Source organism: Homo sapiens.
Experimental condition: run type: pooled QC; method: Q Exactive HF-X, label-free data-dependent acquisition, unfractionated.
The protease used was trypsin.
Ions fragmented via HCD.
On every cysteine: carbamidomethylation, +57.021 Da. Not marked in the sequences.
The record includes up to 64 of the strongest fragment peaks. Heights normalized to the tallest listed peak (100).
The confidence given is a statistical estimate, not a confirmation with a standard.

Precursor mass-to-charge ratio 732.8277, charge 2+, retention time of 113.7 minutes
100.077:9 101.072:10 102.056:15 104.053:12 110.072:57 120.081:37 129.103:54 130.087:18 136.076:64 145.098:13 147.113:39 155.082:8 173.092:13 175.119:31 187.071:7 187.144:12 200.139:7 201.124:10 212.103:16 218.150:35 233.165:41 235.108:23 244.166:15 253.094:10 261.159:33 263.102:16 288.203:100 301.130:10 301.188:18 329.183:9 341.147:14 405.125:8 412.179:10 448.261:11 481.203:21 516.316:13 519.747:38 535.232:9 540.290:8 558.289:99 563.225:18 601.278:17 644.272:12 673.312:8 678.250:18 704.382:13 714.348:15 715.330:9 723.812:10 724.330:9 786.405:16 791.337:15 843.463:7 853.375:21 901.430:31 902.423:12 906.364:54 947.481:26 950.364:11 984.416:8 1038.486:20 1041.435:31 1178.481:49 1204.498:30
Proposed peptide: LFYGMSSDTAMNK
Posterior probability: 95%
Could also be: n/a
Modified residues: none
Chemical formula: C63H97N15O21S2
Monoisotopic mass: 1463.6425 Da
Precursor mass error: -1.1 ppm
Backbone bonds with an ion: 6 of 12
Species: Homo sapiens
Order taken from the database: L1-F2, S6-M11
Annotation: 104.053: immonium M, 120.081: immonium F, 129.103: y1-H2O, 130.087: y1-NH3, 136.076: immonium Y, 147.113: y1, 233.165: a2, 261.159: b2, 853.375: y8, 984.416: y9, 1041.435: y10, 1204.498: b11
Further peaks fit a co-eluting peptide: DFYHDLDPNEAK [z=2] - 218.150: y2, 263.102: b2, 558.289: y5, 563.225: b4, 673.312: y6, 678.250: b5, 786.405: y7, 791.337: b6, 901.430: y8, 906.364: b7, 1038.486: y9